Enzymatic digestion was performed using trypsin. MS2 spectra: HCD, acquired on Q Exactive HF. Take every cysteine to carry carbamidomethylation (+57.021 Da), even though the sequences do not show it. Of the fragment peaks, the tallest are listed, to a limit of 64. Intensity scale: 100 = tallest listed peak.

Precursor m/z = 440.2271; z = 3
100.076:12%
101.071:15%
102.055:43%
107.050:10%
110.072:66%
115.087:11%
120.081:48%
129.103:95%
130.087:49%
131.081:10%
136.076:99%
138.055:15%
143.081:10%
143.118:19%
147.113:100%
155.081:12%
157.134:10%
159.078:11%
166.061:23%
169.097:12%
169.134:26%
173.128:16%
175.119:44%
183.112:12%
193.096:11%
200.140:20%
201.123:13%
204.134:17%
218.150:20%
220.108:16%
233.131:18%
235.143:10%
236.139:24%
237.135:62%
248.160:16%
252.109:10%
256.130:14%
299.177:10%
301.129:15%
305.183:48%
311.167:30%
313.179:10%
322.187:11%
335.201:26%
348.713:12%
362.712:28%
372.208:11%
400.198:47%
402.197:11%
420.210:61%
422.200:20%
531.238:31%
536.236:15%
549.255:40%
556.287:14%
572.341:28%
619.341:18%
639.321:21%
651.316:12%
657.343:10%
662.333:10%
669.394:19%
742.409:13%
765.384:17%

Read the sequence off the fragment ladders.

The precursor, m/z 440.2271 with charge state 3+, has neutral mass 1317.659 Da.

Reading from the C-terminal end, the y series starts at water plus a proton (19.018):
y1 147.113: +128.095 = K
y2 248.160: +101.047 = T
y3 305.183: +57.023 = G
y4 420.210: +115.027 = maybe D
y5 549.255: +129.045 = E
y6 662.333: +113.078 = L/I
What is left from the last y ion to MH+: 656.33 = a gap of unknown composition

b ladder, read from the N-terminal end, beginning with a proton (1.007):
b2 237.135: +236.128 = a gap that may be H + V (this step gives no order)
b3 400.198: +163.063 = Y
b ion 556.287: +156.089 = a gap that may be R, or G + V (this step gives no order)
b ion 657.343: +101.056 = T

The steps fix [236.128]Y[156.089]TLE[115.027]GTK, where a mass stands for residues that they leave open. Read L as L or I.

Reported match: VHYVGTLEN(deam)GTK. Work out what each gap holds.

The gap of 236.128 is VH, calculated 236.127.
The gap of 156.089 is VG, calculated 156.090.
The gap of 115.027 is N(deam), calculated 115.027.
The whole peptide comes to 1317.656 Da, against 1317.659 measured.

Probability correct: 99%
Peaks accounted for:
ion	m/z
immonium E	102.06
immonium H	110.07
y1-18	129.10
y1-17	130.09
internal-GT-28	131.08
immonium Y	136.08
y1	147.11
internal-GT	159.08
b2	237.14
y2	248.16
internal-HY	301.13
y3	305.18
a3	372.21
b3	400.20
y4-18	402.20
y4	420.21
y5-18	531.24
y5	549.26
b5	556.29
b6-18	639.32
b6	657.34
y6	662.33